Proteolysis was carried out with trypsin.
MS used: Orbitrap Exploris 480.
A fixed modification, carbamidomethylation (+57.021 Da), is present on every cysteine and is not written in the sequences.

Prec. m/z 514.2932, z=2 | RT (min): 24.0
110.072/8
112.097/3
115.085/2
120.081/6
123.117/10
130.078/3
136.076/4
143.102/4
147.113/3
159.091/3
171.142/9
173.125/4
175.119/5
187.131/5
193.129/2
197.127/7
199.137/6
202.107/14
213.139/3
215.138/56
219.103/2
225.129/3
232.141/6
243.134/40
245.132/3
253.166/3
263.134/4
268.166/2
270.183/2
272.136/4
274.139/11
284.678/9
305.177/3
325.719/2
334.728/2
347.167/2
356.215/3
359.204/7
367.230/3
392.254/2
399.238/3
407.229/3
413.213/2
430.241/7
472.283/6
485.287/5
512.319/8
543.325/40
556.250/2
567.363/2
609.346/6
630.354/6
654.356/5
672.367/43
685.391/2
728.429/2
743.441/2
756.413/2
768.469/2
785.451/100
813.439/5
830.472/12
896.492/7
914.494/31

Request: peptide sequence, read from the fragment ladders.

Precursor m/z = 514.2932, charge = 2+, neutral mass = 1026.572 Da.

y ladder, read from the C-terminal end, beginning with water plus a proton (19.018):
y ion 274.139: +255.121 = a stretch that the mass alone does not identify
y ion 430.241: +156.102 = R
y ion 543.325: +113.084 = L/I
y ion 672.367: +129.042 = E
y ion 785.451: +113.084 = L/I
y ion 914.494: +129.043 = E
From the end of the y ladder to the whole peptide (MH+): 113.09 = L/I

We read the b series from the N-terminus, starting from a proton (1.007):
b2 243.134: +242.127 = a gap consistent with E + L/I, or K + N
b3 356.215: +113.081 = L/I

Result: LELELR{255.121}, incomplete where a mass is shown. L = Leu or Ile.

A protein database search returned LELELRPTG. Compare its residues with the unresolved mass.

255.121 = PTG (calculated 255.122)
The peptide's calculated mass is 1026.571 Da.

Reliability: confident
Peak annotations:
785.451  y7+
215.138  a2+
672.367  y6+
243.134  b2+
543.325  y5+
914.494  y8+
274.139  y3+
512.319  internal LELR
896.492  y8-H2O+
430.241  y4+
654.356  y6-H2O+
399.238  internal ELR
356.215  b3+
413.213  y4-NH3+